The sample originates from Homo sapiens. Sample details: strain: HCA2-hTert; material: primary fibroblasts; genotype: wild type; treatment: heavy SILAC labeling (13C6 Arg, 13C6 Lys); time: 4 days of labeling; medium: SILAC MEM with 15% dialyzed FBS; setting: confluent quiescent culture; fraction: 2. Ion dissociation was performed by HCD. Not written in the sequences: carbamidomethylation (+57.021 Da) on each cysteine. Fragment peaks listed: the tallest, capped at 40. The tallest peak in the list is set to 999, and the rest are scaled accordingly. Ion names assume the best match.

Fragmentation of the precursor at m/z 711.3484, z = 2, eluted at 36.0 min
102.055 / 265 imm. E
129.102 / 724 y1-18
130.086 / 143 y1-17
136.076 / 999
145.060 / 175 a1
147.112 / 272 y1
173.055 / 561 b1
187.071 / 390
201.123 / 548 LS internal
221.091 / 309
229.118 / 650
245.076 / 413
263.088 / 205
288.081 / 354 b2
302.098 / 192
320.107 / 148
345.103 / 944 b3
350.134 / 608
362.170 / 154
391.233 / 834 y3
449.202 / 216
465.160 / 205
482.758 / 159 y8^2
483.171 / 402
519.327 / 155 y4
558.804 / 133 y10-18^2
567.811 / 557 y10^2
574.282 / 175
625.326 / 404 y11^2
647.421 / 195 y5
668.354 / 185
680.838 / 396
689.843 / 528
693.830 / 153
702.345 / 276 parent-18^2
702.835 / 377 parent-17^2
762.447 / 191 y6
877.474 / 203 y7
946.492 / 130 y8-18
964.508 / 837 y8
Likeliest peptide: [+43.0058]-EDGLSDDKKPFK, 0.99
Mods: carbamylation on the N-terminus
Calculated mass: 1420.6834 Da
Precursor error: -0.8 ppm
Share of listed intensity explained: 57%
Cleavages seen: 10 of 11
Source protein: Caldesmon (CALD1, Q05682)
Order not fixed by the main ion series: P10-F11